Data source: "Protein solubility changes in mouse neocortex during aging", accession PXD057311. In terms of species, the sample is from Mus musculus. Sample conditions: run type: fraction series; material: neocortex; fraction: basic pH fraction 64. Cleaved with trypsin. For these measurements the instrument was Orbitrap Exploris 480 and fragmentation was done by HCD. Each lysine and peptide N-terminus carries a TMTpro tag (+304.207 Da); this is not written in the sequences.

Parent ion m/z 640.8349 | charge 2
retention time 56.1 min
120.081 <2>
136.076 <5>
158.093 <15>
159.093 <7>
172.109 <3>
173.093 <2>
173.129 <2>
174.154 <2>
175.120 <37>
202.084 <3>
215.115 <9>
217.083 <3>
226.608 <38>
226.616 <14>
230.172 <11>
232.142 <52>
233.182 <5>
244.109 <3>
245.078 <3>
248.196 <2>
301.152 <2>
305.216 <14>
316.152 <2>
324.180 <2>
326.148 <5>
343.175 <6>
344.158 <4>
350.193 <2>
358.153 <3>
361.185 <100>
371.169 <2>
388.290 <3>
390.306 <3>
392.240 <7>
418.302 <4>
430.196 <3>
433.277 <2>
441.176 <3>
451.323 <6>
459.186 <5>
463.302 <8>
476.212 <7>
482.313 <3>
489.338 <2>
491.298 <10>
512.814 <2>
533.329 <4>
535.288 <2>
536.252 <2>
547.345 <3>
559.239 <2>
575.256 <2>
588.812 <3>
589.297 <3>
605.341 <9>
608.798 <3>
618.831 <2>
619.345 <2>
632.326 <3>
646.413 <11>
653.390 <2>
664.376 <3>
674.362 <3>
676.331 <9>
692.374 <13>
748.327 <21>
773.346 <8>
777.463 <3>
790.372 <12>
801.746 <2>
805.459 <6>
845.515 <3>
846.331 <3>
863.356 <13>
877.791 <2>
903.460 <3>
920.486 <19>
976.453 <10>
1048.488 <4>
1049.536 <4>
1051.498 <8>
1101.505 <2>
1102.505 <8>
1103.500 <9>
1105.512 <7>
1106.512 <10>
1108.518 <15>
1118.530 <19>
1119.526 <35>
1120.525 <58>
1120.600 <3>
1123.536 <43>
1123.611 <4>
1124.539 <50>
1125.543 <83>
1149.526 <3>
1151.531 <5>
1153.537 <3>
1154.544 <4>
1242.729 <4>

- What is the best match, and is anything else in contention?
  #1 WNSLDEGR (prob. 99%)

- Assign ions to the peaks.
  y1-NH3 = 158.093, imm. W = 159.093, y1 = 175.120, y2-NH3 = 215.115, y2 = 232.142, intact tag = 305.216, int. SLD = 316.152, y3-H2O = 343.175, y3-NH3 = 344.158, y3 = 361.185, int. NSLD = 430.196, y4-NH3 = 459.186, a1 = 463.302, y4 = 476.212, b1 = 491.298, y5 = 589.297, b2 = 605.341, p-NH3^2+ = 632.326, a3 = 664.376, b3-H2O = 674.362, y6 = 676.331, b3 = 692.374, y7-NH3 = 773.346, a4 = 777.463, y7 = 790.372, b4 = 805.459, b5-NH3 = 903.460, b5 = 920.486, b6 = 1049.536

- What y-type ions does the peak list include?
  y1, y2, y3, y4, y5, y6 and y7.